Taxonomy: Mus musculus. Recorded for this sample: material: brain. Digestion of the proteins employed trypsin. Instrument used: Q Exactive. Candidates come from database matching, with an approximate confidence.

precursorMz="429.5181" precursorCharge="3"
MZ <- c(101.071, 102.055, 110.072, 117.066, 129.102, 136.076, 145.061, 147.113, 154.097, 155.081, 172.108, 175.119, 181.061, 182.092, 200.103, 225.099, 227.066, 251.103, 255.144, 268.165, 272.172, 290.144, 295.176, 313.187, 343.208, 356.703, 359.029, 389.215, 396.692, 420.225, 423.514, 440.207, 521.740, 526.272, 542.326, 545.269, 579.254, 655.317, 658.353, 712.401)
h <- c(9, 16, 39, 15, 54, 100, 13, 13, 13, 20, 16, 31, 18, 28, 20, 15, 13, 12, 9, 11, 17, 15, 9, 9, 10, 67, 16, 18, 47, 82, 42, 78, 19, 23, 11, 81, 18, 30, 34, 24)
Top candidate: EDYSHEHVDR - firm, 99%
Modified residues: none; Formula: C53H75N17O21; Calculated mass: 1285.5323 Da; Explained intensity: 46%; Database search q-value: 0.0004; From protein: Voltage-dependent L-type calcium channel subunit beta-2 (Cacnb2, Q8CC27); Position in protein: 567-576; Organism: Mus musculus
Marked peaks: 102.055 -> a(1), 110.072 -> immonium H, 136.076 -> immonium Y, 175.119 -> y(1), 225.099 -> internal SH, 227.066 -> b(2)-H2O, 251.103 -> internal YS, 290.144 -> y(2), 389.215 -> y(3), 396.692 -> y(6)++, 423.514 -> prec-H2O+++, 440.207 -> y(7)++, 521.740 -> y(8)++, 526.272 -> y(4), 579.254 -> y(9)++, 655.317 -> y(5)